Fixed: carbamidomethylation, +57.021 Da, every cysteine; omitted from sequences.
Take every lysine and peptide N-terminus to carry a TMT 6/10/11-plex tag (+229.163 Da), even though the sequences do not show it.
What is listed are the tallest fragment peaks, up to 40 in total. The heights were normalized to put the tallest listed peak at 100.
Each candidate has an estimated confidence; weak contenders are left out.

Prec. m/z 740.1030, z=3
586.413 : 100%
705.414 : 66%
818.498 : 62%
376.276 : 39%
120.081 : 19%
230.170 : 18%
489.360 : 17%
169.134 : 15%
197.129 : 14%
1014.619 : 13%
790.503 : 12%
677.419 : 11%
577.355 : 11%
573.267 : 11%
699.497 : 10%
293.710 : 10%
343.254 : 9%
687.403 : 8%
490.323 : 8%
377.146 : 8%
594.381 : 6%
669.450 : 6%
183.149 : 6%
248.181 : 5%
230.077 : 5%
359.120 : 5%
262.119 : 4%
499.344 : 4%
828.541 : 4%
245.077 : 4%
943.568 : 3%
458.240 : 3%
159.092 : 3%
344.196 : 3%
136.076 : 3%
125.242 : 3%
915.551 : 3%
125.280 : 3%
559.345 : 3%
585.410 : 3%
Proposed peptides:
1. LFSQIPVFNDELPLK | 0.99
Modifications: only the fixed ones; Intensity explained: 92%; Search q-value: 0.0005; Measured neutral mass: 2217.287 Da
Fragment assignments: y3+ (586.413), b4+ (705.414), b5+ (818.498), y1+ (376.276), imm F (120.081), intact tag (230.170), y2+ (489.360), internal PV-CO (169.134), internal PV (197.129), b7+ (1014.619), a5+ (790.503), a4+ (677.419), b3+ (577.355), internal PVFND (573.267), y4+ (699.497), y3++ (293.710), b1+ (343.254), b4-H2O+ (687.403), b2+ (490.323), internal FND (377.146), internal ND (230.077), internal NDE (359.120), internal FN (262.119), y5+ (828.541), internal DE (245.077), y6+ (943.568), internal PVFN (458.240), internal PVF (344.196), b6+ (915.551), b3-H2O+ (559.345)

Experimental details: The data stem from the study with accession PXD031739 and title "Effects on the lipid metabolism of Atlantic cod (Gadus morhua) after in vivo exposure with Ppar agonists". This sample is of Gadus morhua origin. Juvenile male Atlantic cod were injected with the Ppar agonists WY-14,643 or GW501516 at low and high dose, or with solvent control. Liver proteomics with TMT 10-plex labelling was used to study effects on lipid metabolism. Recorded for this sample: material: liver. The digest was prepared with trypsin. For these measurements the instrument was Q Exactive and fragmentation was done by HCD.